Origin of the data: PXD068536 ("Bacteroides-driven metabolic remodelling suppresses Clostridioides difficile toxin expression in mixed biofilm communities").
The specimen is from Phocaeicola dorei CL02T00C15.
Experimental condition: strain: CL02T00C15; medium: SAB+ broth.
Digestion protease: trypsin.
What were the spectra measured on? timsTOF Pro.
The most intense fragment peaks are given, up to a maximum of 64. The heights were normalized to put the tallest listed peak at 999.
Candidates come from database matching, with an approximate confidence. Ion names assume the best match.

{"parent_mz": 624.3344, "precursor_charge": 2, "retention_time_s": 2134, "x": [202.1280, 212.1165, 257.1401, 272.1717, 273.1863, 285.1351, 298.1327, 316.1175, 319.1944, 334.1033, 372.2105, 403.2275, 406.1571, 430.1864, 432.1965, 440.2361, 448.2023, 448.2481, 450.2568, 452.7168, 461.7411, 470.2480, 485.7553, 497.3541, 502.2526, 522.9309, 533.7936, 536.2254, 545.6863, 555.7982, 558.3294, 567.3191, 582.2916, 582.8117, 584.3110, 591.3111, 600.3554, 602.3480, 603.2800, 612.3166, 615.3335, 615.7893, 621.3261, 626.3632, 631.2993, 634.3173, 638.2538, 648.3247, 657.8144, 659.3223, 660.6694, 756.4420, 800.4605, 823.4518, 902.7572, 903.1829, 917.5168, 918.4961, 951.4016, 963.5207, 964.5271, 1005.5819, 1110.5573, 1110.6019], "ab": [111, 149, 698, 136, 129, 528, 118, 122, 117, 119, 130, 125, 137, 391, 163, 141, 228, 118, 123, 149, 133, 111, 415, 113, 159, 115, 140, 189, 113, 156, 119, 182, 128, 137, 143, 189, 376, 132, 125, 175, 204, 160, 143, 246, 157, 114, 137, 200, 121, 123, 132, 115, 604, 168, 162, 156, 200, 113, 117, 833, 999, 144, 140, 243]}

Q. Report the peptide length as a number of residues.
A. It has 10 residues.

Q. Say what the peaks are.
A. 257.1401 (a2), 272.1717 (y2), 285.1351 (b2), 430.1864 (b3-H2O), 448.2023 (b3), 555.7982 (y9++), 600.3554 (y5), 615.3335 (parent-H2O++), 648.3247 (b5), 800.4605 (y7), 963.5207 (y8), 964.5271 (y8 isotope), 1110.6019 (y9)

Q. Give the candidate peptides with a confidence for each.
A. HFYSLTQVPR
Estimated confidence: probable

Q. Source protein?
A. Cytosol non-specific dipeptidase (QNN11_06165, A0AA95HWH5), residues 15 to 24; the same sequence is also encoded elsewhere (other genes: 7).

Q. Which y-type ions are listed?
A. y2, y5, y7, y8 and y9.